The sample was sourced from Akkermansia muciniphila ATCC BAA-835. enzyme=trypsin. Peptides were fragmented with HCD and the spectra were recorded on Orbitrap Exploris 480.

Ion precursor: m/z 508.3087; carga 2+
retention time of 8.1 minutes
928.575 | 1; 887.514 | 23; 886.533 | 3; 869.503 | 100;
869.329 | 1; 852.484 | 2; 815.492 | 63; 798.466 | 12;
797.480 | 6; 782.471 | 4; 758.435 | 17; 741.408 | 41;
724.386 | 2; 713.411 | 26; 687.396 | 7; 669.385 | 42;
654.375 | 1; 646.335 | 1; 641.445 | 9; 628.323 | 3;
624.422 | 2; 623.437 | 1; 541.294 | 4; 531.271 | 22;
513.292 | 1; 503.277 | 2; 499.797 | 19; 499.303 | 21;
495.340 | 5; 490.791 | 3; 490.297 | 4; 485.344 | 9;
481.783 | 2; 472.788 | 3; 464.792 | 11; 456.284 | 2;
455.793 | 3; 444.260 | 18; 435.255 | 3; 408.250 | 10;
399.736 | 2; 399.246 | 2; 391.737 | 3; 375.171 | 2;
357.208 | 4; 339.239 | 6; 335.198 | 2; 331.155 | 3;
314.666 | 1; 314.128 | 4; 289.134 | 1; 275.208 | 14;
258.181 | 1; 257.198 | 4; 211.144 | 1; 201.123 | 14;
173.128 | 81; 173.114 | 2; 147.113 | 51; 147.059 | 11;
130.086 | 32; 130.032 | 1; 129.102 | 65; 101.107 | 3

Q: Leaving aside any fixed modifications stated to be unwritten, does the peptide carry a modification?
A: Yes, propionamide on C3.

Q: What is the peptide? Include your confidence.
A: SLC[Propionamide]RPLKK - probable, 90%

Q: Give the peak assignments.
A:
  869.503 b7
  173.128 a2
  129.102 y1-H2O
  815.492 y6
  147.113 y1
  741.408 b6
  130.086 y1-NH3
  713.411 a6
  531.271 b4
  499.303 precursor-H2O++
  499.797 precursor-NH3++
  275.208 y2
  201.123 b2
  798.466 y6-NH3
  464.792 y7++
  408.250 y6++
  641.445 y5
  485.344 y4
  339.239 internal-PLK
  495.340 internal-RPLK
  257.198 y2-H2O
  541.294 internal-LC[Propionamide]RP
  435.255 b7++
  331.155 internal-C[Propionamide]R
  628.323 b5
  101.107 K immonium
  503.277 a4
  399.736 y6-NH3++
  624.422 y5-NH3
  375.171 b3
  724.386 b6-NH3
  928.575 y7
  258.181 y2-NH3
  314.666 b5++
  211.144 internal-PL